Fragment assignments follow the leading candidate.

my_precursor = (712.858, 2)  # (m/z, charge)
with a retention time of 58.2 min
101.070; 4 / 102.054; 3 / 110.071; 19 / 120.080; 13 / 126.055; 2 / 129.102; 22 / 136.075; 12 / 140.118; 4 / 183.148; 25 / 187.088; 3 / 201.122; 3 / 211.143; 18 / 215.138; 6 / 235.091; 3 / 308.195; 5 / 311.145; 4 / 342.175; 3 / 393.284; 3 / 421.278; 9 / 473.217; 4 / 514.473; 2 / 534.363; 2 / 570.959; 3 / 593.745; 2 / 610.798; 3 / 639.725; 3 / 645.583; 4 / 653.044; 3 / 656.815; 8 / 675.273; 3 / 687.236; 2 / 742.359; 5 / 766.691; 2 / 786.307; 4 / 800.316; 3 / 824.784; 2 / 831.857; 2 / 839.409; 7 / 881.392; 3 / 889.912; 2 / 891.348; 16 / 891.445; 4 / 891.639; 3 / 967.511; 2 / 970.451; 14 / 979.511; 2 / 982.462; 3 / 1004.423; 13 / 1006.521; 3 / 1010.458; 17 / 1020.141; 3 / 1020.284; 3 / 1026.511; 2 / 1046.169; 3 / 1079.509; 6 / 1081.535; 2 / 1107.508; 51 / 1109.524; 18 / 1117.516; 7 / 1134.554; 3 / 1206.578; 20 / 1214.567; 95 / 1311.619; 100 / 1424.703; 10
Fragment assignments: {"102.054": "imm. E", "110.071": "imm. H", "183.148": "a2", "201.122": "internal IS", "211.143": "b2", "308.195": "b3", "342.175": "y3", "393.284": "a4", "421.278": "b4", "473.217": "y4", "534.363": "b5", "610.798": "b11²⁺", "675.273": "y6", "786.307": "y7-H2O", "891.348": "y8", "1004.423": "y9", "1117.516": "y10", "1214.567": "y11", "1311.619": "y12", "1424.703": "precursor"}
Best hit: LPPLISESDMHVS - confident
Monoisotopic mass: 1423.7017 Da; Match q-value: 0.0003; Protein: Cullin-associated NEDD8-dissociated protein 1 (CAND1, A7MBJ5); Order not fixed by the main ion series: S6-E7, S8-D9, V12-S13

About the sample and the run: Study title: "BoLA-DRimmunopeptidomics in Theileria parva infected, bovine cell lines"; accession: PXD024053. In terms of species, the sample is from Bos taurus. The peptides under study were measured in the absence of a protease digestion step.